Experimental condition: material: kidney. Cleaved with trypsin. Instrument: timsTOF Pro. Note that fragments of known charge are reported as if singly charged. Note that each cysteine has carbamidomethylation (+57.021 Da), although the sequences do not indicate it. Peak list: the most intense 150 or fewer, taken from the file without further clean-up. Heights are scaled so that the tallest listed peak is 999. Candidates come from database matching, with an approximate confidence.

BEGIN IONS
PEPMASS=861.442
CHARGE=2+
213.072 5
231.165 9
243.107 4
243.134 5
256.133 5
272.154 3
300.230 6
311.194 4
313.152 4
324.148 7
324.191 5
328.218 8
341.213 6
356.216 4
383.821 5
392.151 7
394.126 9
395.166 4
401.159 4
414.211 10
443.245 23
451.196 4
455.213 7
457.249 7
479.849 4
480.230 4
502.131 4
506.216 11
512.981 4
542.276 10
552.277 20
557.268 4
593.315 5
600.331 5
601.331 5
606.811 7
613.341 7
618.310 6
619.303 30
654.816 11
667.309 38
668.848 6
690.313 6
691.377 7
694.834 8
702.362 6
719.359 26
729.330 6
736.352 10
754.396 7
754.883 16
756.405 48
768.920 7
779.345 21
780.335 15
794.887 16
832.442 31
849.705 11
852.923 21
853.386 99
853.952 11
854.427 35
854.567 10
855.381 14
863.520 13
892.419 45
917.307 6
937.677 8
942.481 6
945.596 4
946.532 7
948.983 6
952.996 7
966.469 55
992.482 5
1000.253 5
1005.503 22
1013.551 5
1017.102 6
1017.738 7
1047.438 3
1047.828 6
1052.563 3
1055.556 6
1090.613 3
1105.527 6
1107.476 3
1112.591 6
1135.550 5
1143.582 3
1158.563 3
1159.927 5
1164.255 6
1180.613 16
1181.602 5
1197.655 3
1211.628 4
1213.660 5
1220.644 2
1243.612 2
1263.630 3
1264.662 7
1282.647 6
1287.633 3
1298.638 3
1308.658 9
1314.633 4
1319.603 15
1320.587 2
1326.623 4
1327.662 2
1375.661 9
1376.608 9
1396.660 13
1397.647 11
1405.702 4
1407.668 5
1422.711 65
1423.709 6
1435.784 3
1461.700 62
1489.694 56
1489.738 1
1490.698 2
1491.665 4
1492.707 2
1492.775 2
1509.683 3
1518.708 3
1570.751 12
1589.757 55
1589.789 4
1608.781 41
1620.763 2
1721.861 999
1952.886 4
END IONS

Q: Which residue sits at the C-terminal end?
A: Arginine, symbol R.

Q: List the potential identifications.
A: IWNQK(+86.04)LWDTFER - 0.90

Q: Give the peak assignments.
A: parent+ (1721.861), y6+ (853.386), y10+ (1422.711), y7+ (966.469), b5+ (756.405), y11+ (1608.781), y5+ (667.309), parent-NH3++ (852.923), y4+ (552.277), y8+ (1180.613), b3+ (414.211), b4+ (542.276), y9+ (1308.658), b7+ (1055.556), y10+ iso1 (1423.709)

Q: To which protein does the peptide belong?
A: Zinc finger CCCH-type antiviral protein 1 (Zc3hav1, Q3UPF5), residues 852 to 863.

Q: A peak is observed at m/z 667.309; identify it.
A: The signal at m/z 667.309 is annotated y5+: the last 5 residues (DTFER), charge 1+.